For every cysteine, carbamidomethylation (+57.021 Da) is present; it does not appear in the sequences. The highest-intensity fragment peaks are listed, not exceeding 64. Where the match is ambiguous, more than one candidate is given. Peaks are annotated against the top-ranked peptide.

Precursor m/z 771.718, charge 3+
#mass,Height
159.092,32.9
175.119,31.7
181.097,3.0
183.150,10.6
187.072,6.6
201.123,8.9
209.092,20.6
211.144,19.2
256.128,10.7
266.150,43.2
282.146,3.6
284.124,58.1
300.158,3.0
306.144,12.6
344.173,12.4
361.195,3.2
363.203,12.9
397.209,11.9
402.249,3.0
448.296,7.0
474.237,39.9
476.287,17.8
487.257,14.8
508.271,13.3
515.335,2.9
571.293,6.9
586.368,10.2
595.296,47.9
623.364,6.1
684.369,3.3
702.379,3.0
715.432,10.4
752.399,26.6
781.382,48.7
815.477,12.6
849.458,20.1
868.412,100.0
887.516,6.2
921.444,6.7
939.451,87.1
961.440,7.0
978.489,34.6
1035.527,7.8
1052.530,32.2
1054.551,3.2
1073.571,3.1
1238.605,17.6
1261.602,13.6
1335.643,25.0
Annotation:
175.12	y1
361.20	y2
508.27	y3
595.30	y4
781.38	y5
868.41	y6
939.45	y7
1052.53	y8
1238.61	y10
1335.64	y11
702.38	b7
849.46	b8
978.49	b9
1261.60	b12
344.17	y2-NH3
921.44	y7-H2O
1035.53	y18-NH3^2
209.09	b2-H2O
306.14	b3-H2O
474.24	b5-H2O
571.29	b6-H2O
684.37	b7-H2O
183.15	internal PL-CO
187.07	internal GE
211.14	internal PL
266.15	internal PPA
282.15	internal GEL-H2O
284.12	internal EPG
300.16	internal GEL
363.20	internal PPPA
397.21	internal PGEL
476.29	internal PPAPL
487.26	internal PLFE
159.09	imm. W
Interpretation: EPPPAPLFEPGELASWSFWR 99%
Modified residues: none; Formula: C112H153N25O29; Calculated mass: 2312.1266 Da; Backbone bonds with an ion: 12 of 19; Measured neutral mass: 2312.132 Da; Residues the ladder does not order: E1-L7, G11-E12

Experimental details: Source species: Arabidopsis thaliana. Experimental condition: strain: Col-0; material: roots; treatment: naphthyl acetic acid; dose: 5 µM; time: 3 days after treatment (17 days growth); medium: 0.3x Murashige and Skoog, 1% sucrose, liquid; extract: anti-GFP co-immunoprecipitation of crosslinked microsomes. Proteins were cut into peptides with trypsin. Instrument for these spectra: Q Exactive.